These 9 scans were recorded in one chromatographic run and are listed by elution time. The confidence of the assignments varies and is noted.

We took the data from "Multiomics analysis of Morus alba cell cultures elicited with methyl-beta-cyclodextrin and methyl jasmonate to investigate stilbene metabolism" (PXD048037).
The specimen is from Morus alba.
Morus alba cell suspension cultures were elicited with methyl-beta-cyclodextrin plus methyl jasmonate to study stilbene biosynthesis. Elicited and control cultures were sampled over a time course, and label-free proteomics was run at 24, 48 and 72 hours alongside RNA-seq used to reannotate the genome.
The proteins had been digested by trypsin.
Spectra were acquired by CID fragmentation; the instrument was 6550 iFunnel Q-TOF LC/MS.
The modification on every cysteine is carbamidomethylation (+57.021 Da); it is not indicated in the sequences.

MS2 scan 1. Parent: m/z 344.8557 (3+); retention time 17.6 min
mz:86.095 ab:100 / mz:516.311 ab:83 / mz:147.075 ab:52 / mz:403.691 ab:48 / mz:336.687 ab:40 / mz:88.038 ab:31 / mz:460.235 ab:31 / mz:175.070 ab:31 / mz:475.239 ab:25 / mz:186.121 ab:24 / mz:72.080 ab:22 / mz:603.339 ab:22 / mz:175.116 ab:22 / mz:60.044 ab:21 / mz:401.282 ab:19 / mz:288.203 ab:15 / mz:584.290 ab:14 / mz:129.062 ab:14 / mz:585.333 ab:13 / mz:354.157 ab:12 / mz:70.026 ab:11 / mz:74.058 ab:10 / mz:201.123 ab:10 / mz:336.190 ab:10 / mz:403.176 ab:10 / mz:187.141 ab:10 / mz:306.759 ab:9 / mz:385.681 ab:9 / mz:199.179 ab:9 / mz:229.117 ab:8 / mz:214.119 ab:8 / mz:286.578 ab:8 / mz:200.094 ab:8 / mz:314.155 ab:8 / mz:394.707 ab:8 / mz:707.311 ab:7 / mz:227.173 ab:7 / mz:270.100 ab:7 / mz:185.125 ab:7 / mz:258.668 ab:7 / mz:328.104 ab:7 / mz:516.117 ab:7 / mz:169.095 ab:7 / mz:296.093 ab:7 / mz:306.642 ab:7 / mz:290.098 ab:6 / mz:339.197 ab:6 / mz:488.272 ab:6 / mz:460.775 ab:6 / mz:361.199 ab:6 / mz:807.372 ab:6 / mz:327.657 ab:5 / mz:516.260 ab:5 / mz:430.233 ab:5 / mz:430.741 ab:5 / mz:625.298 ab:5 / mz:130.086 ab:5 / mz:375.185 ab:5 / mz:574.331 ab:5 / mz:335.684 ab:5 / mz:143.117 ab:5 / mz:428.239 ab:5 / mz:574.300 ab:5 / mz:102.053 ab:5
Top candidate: ADEISDIIR at M+1
Confidence: highly likely, 90%
Matched peaks:
immonium L/I: 86.095
y4: 516.311
immonium D: 88.038
y5: 603.339
y1: 175.116
immonium S: 60.044
y3: 401.282
y2: 288.203
y5-H2O: 585.333
immonium E: 102.053

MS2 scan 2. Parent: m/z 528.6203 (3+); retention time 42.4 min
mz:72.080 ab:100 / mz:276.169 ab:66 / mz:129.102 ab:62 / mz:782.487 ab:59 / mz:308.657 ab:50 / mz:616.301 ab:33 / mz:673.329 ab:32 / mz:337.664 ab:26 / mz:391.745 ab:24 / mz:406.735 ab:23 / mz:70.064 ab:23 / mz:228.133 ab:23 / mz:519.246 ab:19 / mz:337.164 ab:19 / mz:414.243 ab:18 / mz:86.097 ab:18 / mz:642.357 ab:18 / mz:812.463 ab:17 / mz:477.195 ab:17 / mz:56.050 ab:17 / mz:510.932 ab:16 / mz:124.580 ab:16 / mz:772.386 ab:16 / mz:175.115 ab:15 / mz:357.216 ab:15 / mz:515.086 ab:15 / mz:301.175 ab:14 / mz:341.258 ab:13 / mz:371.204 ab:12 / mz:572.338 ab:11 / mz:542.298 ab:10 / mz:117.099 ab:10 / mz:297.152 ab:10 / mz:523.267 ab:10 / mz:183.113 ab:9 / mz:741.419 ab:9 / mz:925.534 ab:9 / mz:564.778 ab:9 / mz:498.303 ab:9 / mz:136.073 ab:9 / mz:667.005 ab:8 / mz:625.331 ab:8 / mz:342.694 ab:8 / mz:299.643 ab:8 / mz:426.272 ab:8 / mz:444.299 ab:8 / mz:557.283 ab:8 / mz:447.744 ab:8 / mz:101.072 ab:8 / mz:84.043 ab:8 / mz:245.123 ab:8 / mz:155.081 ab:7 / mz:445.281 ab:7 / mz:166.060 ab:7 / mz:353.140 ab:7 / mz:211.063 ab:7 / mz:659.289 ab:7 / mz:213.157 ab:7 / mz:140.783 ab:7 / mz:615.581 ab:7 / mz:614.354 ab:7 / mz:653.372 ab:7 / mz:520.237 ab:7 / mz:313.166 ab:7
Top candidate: LNSGK(carb)VVAVGPGATDR
Confidence: less likely, 35%
Matched peaks:
immonium V: 72.080
y6^2: 308.657
y6: 616.301
y7: 673.329
b8^2: 406.735
immonium P: 70.064
b2: 228.133
y5: 519.246
y7^2: 337.164
immonium L/I: 86.097
b6: 642.357
b8: 812.463
y8: 772.386
b3-H2O: 297.152
b7: 741.419
b6-NH3: 625.331
b6-NH3^2: 313.166

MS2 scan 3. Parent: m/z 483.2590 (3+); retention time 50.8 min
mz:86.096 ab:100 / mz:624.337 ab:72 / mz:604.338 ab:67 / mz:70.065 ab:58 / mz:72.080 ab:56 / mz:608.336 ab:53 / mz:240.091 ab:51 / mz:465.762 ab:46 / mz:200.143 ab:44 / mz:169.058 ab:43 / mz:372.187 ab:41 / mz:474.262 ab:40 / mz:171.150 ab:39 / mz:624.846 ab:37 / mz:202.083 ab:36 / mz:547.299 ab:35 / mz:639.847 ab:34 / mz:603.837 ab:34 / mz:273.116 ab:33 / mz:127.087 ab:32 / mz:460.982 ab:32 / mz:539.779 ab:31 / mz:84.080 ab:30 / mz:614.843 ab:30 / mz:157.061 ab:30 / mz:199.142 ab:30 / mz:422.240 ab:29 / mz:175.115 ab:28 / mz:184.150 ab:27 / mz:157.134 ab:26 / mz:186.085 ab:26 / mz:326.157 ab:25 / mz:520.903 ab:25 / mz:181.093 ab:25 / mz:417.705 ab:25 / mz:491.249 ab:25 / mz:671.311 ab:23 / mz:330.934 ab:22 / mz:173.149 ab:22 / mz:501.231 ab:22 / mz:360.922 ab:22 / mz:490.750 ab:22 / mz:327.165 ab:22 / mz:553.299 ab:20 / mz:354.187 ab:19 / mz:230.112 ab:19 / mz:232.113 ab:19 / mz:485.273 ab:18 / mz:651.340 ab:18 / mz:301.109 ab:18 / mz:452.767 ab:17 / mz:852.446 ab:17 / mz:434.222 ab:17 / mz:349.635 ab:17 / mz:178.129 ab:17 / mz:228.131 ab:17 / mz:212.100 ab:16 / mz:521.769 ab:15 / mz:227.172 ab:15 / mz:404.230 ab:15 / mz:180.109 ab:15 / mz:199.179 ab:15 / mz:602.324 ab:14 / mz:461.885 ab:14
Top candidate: SNAVEPAK(carb)SVFGAK
Confidence: more likely than not, 70%
Competing matches: SNAVEPAKSVFGAK(carb) (less likely, 20%)
The fragments leave the site open.
Matched peaks (top candidate):
immonium P: 70.065
immonium V: 72.080
y6: 608.336
y9-NH3^2: 465.762
b4: 372.187
y9^2: 474.262
b2: 202.083
b3: 273.116
immonium K-NH3: 84.080
y12-H2O^2: 614.843
y4: 422.240
b5: 501.231
b13^2: 651.340
y4-H2O: 404.230

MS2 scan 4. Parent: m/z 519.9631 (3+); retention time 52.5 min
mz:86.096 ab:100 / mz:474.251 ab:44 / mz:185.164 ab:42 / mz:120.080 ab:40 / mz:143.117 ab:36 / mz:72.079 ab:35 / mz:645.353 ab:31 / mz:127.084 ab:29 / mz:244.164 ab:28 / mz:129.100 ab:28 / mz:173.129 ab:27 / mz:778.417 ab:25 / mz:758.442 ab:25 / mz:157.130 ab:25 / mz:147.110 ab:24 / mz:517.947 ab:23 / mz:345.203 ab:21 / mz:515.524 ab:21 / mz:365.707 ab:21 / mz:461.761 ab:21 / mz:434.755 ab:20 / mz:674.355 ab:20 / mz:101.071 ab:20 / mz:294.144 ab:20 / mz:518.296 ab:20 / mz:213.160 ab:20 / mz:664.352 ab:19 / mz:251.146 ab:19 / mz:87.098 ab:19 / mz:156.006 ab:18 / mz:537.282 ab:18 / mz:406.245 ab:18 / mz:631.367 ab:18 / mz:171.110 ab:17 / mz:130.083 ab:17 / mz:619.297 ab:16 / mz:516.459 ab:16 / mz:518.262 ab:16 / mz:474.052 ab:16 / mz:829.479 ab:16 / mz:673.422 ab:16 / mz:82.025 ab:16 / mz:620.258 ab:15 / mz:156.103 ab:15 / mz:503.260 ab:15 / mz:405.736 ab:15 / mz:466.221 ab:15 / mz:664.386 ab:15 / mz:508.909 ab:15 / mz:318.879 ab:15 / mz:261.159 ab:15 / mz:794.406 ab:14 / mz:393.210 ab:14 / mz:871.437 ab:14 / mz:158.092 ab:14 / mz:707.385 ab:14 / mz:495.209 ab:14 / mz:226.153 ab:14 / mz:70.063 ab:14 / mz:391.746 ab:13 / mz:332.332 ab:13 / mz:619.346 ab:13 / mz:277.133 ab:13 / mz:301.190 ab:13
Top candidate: IVSSTGALALK(carb)ETPK
Confidence: about even, 40%
Matched peaks:
immonium L/I: 86.096
y4: 474.251
a2: 185.164
immonium V: 72.079
y5: 645.353
y2: 244.164
y6: 758.442
b2: 213.160
y13-H2O^2: 664.352
immonium L/I iso1: 87.098
y7-H2O^2: 406.245
y7: 829.479
y2-H2O: 226.153
immonium P: 70.063

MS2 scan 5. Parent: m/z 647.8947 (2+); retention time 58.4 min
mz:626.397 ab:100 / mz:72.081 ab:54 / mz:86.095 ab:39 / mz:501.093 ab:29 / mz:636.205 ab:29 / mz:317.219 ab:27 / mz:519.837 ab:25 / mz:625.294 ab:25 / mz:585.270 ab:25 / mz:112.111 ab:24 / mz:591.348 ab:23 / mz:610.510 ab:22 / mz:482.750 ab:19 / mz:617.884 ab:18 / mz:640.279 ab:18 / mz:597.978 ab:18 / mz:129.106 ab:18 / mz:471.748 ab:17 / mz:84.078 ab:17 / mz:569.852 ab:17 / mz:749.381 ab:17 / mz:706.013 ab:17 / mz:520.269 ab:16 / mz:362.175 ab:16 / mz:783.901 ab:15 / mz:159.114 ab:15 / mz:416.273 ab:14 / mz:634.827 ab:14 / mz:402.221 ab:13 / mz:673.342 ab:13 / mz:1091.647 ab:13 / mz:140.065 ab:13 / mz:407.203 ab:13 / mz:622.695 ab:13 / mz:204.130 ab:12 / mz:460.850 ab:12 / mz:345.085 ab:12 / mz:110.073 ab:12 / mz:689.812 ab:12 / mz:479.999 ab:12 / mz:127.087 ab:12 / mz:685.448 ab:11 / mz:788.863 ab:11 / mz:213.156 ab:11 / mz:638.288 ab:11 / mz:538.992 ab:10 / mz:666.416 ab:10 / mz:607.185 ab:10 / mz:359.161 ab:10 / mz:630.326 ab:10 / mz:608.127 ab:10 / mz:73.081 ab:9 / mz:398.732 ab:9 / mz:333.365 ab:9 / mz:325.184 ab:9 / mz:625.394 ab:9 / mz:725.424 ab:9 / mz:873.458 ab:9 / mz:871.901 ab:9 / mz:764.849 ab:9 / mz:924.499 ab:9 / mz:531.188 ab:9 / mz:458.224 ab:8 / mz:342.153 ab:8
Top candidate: IPNNK(carb)VGLVIGK
Confidence: about even, 40%
Matched peaks:
immonium V: 72.081
immonium L/I: 86.095
y11^2: 591.348
b7-NH3: 749.381
b10: 1091.647
y2: 204.130
y7: 685.448
b3: 325.184

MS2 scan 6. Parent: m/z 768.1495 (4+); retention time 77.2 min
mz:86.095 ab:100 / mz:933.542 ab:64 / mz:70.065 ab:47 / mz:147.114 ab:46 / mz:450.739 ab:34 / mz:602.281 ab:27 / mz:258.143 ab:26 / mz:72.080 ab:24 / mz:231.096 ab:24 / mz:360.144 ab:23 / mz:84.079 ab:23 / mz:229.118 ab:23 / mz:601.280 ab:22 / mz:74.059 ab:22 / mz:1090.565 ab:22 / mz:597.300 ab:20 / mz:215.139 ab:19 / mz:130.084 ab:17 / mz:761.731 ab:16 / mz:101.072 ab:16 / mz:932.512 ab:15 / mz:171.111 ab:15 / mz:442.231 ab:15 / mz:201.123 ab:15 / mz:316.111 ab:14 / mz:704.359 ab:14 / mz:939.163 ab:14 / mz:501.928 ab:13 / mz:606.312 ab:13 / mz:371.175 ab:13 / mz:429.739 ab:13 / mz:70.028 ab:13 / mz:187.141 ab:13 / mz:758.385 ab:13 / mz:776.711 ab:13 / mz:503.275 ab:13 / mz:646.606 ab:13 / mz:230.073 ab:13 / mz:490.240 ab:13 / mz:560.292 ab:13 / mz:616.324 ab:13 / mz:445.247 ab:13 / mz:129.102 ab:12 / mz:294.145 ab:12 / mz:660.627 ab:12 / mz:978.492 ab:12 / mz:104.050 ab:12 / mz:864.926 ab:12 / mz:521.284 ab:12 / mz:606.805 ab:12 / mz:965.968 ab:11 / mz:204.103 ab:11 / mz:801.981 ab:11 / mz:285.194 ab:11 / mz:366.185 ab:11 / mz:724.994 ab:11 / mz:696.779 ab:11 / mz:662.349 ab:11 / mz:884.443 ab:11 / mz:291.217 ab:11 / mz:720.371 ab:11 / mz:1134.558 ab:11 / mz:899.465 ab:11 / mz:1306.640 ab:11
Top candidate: not identified

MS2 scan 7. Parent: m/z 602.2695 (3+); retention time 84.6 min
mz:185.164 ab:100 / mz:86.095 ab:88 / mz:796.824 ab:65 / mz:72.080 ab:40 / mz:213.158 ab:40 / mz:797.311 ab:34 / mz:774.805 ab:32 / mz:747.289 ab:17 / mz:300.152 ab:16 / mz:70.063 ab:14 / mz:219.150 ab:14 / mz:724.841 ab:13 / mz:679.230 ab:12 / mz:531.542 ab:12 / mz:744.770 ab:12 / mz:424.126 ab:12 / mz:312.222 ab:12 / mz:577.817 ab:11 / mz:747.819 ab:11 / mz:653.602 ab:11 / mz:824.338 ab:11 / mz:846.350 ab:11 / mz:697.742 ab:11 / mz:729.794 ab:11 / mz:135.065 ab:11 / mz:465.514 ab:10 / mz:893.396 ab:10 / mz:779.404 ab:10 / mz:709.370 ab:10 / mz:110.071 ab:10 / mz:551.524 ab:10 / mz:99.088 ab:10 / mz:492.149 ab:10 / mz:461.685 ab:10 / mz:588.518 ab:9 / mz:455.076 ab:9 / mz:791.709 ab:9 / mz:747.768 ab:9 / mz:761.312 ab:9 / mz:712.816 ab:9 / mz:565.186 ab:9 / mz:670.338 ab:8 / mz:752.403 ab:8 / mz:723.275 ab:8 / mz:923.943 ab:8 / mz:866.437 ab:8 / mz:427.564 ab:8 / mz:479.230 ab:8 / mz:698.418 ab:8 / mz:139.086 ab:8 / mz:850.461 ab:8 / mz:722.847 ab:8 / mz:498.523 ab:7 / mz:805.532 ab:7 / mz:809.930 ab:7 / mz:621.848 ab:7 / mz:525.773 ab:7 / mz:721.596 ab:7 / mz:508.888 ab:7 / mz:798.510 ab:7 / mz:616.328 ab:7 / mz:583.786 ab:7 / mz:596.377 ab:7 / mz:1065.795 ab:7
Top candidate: unidentified

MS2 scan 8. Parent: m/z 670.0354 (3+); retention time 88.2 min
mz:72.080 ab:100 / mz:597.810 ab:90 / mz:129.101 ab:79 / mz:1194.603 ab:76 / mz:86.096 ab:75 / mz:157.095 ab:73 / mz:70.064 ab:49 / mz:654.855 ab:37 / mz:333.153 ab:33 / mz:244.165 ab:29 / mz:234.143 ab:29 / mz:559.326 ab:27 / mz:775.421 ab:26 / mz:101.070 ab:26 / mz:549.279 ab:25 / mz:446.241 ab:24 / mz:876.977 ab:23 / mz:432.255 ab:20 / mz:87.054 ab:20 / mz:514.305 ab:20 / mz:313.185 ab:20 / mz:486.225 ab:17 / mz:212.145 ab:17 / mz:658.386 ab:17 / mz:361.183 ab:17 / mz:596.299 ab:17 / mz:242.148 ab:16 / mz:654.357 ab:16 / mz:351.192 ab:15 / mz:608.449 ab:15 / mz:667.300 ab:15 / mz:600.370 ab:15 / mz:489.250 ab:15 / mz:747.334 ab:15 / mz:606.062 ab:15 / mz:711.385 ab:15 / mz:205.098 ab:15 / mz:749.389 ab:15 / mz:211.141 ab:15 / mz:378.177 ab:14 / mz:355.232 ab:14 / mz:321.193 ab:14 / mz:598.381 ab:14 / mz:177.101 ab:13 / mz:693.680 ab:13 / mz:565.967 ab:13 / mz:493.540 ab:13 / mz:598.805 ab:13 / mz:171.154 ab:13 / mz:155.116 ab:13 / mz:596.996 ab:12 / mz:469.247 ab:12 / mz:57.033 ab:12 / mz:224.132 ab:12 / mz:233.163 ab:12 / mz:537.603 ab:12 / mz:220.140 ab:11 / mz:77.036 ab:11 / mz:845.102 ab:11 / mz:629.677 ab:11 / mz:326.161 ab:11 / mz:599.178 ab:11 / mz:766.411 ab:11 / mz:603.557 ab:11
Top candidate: GVVGFQLLPN(deam)GNIVLHDSK
Confidence: more likely than not, 70%
Competing matches: GVVGFQLLPNGN(deam)IVLHDSK (less likely, 20%)
The fragments leave the site open.
Matched peaks (top candidate):
immonium V: 72.080
y11^2: 597.810
a2: 129.101
y11: 1194.603
immonium L/I: 86.096
b2: 157.095
immonium P: 70.064
int GFQ: 333.153
y2: 234.143
immonium Q: 101.070
y10^2: 549.279
y16^2: 876.977
immonium N: 87.054
b4: 313.185
y4: 486.225
int PN(deam)GNIV: 596.299
int QL: 242.148
y12^2: 654.357
int GF: 205.098
int LP: 211.141
int QLL: 355.232
int GF-CO: 177.101
y14-NH3^2: 766.411

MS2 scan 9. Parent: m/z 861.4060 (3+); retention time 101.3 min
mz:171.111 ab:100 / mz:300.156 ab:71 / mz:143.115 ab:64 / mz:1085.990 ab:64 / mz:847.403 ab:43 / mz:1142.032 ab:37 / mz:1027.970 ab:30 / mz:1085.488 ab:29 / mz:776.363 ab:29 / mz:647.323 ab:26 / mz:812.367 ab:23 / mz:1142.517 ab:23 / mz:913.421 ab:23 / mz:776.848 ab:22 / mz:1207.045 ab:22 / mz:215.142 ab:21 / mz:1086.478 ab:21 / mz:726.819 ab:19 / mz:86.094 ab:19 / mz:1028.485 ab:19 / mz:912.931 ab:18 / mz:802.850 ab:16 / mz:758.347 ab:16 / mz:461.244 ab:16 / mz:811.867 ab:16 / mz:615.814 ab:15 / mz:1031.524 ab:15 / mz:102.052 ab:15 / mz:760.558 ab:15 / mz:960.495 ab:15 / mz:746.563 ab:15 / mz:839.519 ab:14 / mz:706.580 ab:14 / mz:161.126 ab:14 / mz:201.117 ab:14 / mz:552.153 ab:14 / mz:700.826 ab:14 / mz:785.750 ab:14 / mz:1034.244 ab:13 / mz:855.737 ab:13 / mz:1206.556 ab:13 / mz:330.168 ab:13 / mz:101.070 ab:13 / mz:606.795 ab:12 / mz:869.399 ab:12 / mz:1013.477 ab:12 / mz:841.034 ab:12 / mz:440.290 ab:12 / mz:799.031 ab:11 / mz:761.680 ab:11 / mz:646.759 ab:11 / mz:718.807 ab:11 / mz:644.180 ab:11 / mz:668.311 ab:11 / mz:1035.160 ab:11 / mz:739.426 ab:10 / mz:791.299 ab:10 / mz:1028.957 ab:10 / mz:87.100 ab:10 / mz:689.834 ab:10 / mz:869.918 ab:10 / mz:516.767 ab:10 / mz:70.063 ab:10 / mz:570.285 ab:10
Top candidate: AVELDTESDGAEIQAALAEWTGQR + a sodium ion in place of a proton (+21.982 Da) (site open)
Confidence: highly likely, 90%
Matched peaks:
b2: 171.111
b3: 300.156
a2: 143.115
y20^2 iso1: 1085.990
y7: 847.403
y21^2: 1142.032
y19^2: 1027.970
y20^2: 1085.488
y6: 776.363
y5: 647.323
immonium L/I: 86.094
y17^2: 912.931
b7: 758.347
y4: 461.244
y11^2: 615.814
y9: 1031.524
y8: 960.495
precursor-NH3^3: 855.737
y22^2: 1206.556
immonium Q: 101.070
y16^2: 869.399
y21^3: 761.680